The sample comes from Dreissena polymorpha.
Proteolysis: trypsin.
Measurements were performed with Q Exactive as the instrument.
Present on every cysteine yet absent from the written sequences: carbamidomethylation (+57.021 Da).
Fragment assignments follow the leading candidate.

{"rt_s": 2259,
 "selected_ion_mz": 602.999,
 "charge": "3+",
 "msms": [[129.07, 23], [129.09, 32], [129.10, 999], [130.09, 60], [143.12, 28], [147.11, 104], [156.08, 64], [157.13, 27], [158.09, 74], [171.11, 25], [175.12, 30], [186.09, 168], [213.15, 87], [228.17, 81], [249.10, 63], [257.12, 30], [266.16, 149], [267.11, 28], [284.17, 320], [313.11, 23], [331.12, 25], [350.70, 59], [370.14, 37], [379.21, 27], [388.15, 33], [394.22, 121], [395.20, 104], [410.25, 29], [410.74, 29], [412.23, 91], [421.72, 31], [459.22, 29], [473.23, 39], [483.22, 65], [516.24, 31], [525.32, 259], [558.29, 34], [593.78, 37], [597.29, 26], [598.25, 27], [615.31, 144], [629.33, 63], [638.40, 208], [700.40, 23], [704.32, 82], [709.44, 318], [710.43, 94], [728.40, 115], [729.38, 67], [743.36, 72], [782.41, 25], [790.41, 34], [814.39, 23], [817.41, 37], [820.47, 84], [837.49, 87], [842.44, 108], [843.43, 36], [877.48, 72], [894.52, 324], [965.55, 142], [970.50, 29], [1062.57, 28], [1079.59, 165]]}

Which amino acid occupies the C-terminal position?
Lysine (K)

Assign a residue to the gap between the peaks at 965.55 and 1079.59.
A difference of 114.04 is observed; it matches asparagine (N), residue mass 114.04.

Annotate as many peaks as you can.
147.11 y1, 284.17 y2, 412.23 y3, 525.32 y4, 638.40 y5, 709.44 y6, 837.49 y7, 894.52 y8, 965.55 y9, 1079.59 y10, 790.41 y16++, 228.17 b2, 558.29 b6, 615.31 b7, 728.40 b8, 842.44 b9, 421.72 b9++, 970.50 b11, 129.10 y1-H2O, 130.09 y1-NH3, 266.16 y2-H2O, 394.22 y3-H2O, 395.20 y3-NH3, 820.47 y7-NH3, 410.74 y7-NH3++, 877.48 y8-NH3, 1062.57 y10-NH3, 597.29 b7-H2O, 129.07 internal AG, 143.12 internal GI-CO, 158.09 internal NA-CO, 171.11 internal GI, 186.09 internal NA, 257.12 internal AGQ, 331.12 internal GGTD, 379.21 internal LQH

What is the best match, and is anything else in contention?
VKGGTDGINAGQALLQHK, 99%